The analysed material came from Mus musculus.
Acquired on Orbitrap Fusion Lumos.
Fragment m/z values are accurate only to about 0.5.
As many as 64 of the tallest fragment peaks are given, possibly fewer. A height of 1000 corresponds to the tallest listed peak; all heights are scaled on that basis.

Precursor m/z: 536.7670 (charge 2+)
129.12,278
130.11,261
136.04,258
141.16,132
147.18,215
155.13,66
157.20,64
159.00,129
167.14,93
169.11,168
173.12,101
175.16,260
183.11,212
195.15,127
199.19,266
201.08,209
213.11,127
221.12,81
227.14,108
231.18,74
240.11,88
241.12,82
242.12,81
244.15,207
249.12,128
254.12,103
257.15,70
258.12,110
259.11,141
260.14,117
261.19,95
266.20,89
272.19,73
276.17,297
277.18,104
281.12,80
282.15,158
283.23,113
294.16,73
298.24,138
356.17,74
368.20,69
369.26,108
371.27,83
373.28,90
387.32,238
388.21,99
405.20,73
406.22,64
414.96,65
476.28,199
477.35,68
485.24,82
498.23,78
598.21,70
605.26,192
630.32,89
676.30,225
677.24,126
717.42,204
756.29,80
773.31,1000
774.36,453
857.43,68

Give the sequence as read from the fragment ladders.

The precursor sits at m/z 536.7670 with charge 2+, so the neutral mass is 1071.519 Da.

With water plus a proton (19.018) as the starting point, the y ladder from the C-terminus reads:
y1 175.16: +156.14 = R
y2 276.17: +101.01 = T
y3 405.20: +129.03 = E
y4 476.28: +71.08 = A
y5 605.26: +128.98 = E
y6 676.30: +71.04 = A
y7 773.31: +97.01 = P
How far from the last y ion to MH+? 299.22 = a gap that fits L/I + W (order open)

What the steps support is <299.22>PAEAETR; they leave the rest open.

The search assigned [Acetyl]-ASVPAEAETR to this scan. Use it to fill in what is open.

299.22 Da is [Acetyl]-ASV, whose residues add up to 299.148.
Whole peptide: calculated 1071.520 Da, measured 1071.519.

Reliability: confident, 99%
Peak labels:
* 157.20 = y1-H2O
* 173.12 = a2
* 175.16 = y1
* 183.11 = b2-H2O
* 201.08 = b2
* 258.12 = y2-H2O
* 259.11 = y2-NH3
* 272.19 = a3
* 276.17 = y2
* 282.15 = b3-H2O
* 294.16 = y5-H2O++
* 369.26 = a4
* 405.20 = y3
* 476.28 = y4
* 477.35 = y4 iso1
* 605.26 = y5
* 676.30 = y6
* 677.24 = y6 iso1
* 756.29 = y7-NH3
* 773.31 = y7
* 774.36 = y7 iso1